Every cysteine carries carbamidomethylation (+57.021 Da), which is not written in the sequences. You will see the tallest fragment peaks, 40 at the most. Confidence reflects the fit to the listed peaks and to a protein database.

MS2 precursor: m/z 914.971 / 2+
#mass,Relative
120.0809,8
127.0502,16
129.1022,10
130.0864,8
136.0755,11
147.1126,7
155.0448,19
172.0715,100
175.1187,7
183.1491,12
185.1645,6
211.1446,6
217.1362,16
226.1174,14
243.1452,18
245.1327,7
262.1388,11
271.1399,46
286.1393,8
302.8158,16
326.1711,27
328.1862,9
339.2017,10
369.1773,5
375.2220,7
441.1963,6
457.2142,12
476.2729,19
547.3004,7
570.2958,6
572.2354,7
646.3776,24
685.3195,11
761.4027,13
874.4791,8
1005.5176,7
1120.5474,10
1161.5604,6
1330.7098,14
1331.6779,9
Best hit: GNVLDPLDMIDGITLDK
How sure: 99%
Alternative assignments: nothing close
Modifications: none | Molecular formula: C79H133N19O28S | Explained intensity: 78% | Cleavages seen: 12 of 16 | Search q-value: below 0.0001 | Source protein: Valine--tRNA ligase (valS, B4F2M9) | Taxon: Proteus mirabilis | Order taken from the database: G1-N2, L4-D5, P6-L7, G12-I13
Peak labels: {"172.07": "b2", "271.14": "b3", "326.17": "int LDP", "646.38": "y6", "476.27": "y4", "155.04": "b2-NH3", "243.15": "a3", "217.14": "int MI-CO", "1330.71": "y12", "761.40": "y7", "183.15": "int PL-CO", "457.21": "int PLDM", "262.14": "y2", "685.32": "int PLDMID", "129.10": "y1-H2O", "1120.55": "y10", "328.19": "int VLD", "130.09": "y1-NH3", "286.14": "int IDG", "874.48": "y8", "375.22": "y3", "245.13": "int MI", "147.11": "y1", "1005.52": "y9", "441.20": "int DPLD", "211.14": "int PL", "570.30": "int PLDMI"}

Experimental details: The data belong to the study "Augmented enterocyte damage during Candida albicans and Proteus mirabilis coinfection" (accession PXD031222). Species listed for the study: Candida albicans and Proteus mirabilis HI4320. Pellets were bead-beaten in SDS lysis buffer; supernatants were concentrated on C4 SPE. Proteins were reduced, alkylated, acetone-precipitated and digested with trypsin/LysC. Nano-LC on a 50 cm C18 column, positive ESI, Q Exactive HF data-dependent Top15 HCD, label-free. The sample: strain: HI4320; medium: KBM cell culture medium; treatment: none (unconditioned medium); time: 5 h. The protease here was trypsin. Tandem mass spectra were obtained on Q Exactive HF.